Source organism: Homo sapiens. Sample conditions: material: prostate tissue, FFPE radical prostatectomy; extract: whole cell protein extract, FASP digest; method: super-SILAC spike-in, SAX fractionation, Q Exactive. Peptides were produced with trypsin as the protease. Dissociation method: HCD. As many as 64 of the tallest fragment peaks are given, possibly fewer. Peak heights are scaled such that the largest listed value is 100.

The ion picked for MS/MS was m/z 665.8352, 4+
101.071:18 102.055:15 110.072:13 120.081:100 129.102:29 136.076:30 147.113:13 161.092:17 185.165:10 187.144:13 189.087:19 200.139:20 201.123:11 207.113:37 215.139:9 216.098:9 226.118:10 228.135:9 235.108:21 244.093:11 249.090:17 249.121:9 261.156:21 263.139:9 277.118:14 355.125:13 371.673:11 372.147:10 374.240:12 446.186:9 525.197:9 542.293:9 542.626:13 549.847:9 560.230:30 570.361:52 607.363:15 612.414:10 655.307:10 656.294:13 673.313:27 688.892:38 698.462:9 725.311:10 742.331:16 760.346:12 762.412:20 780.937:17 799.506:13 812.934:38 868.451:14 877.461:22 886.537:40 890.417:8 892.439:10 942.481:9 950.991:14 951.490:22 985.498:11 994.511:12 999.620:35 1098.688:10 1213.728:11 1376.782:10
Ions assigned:
120.08	imm(F)
570.36	y5
886.54	y8
812.93	y14^2+
688.89	y12^2+
207.11	SF-CO internal
999.62	y9
136.08	imm(Y)
560.23	b5
129.10	y1-H2O
673.31	b6
951.49	y16^2+ iso1
877.46	y15^2+
235.11	SF internal
261.16	y2
762.41	y13^2+
200.14	NI-CO internal
189.09	b2
101.07	imm(Q)
161.09	a2
249.09	TM(ox) internal
780.94	y14-CH4SO^2+
742.33	b7-H2O
102.06	imm(E)
607.36	y11^2+
950.99	y16^2+
277.12	FE internal
868.45	y15-H2O^2+
147.11	y1
542.63	y14^3+ iso1
799.51	y7
656.29	b6-NH3
994.51	y17^2+
760.35	b7
374.24	y3
985.50	y17-H2O^2+
201.12	IS internal
1213.73	y11
244.09	EN internal
1376.78	y12
1098.69	y10
655.31	b6-H2O
446.19	b4
228.14	NI internal
542.29	y14^3+
942.48	y16-NH3^2+
216.10	SQ internal
698.46	y6
549.85	y10^2+
Call: TSQENISFETM(ox)YDVLSTKPVLNK
Reliability: 0.99
Other possibilities: none
PTMs: oxidation on M11; Formula: C116H186N28O41S; Explained intensity: 86%; Protein: Acid ceramidase (ASAH1, Q13510); Position in protein: 344-366; Measured neutral mass: 2659.312 Da